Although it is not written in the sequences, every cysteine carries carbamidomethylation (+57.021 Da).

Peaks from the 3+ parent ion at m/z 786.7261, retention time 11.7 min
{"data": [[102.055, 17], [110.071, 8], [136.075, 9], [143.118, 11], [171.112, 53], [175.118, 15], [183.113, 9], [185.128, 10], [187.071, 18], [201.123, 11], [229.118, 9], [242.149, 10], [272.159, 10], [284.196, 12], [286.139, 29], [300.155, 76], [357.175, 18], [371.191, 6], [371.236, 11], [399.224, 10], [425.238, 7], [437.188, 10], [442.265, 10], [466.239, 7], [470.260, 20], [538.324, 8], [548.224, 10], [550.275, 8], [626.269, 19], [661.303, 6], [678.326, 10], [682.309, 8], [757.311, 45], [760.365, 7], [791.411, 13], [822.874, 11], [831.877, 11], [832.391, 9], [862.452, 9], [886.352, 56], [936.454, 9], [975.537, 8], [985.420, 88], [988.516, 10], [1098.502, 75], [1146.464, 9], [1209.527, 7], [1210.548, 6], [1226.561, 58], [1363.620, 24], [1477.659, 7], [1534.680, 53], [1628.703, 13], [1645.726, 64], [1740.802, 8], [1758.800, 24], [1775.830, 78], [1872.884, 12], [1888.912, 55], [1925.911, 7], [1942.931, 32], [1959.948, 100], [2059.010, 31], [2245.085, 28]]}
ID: LGEVALLQGNHQIVEMCYQR (very high)
Modified residues: only the fixed ones | Chemical formula: C101H164N30O31S2 | Calculated monoisotopic mass: 2357.1620 Da | Mass error: -2.4 ppm | Matched intensity: 87% | Cleavages seen: 18 of 19 | Order not shown by the fragments: Y18-Q19
Annotated peaks:
y1 175.12
y3 466.24
y4 626.27
y5 757.31
y6 886.35
y7 985.42
y8 1098.50
y9 1226.56
y10 1363.62
y10 2+ 682.31
y11 1477.66
y12 1534.68
y13 2+ 831.88
y14 1775.83
y15 1888.91
y16 1959.95
y17 2059.01
y19 2245.09
b2 171.11
b3 300.16
b4 399.22
b5 470.26
y9-NH3 1209.53
y13-NH3 1645.73
y13-H2O 2+ 822.87
y14-NH3 1758.80
y15-NH3 2+ 936.45
y16-NH3 1942.93
a2 143.12
a3 272.16
a5 442.27
AL internal 185.13
GE internal 187.07
EV-CO internal 201.12
EV internal 229.12
LQ internal 242.15
VAL internal 284.20
GEV internal 286.14
GEVA internal 357.18
QGNH internal 437.19
immonium E 102.06
immonium H 110.07
immonium Y 136.08

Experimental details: Digestion of the proteins employed trypsin. Measurements were performed with Orbitrap Fusion Lumos as the instrument.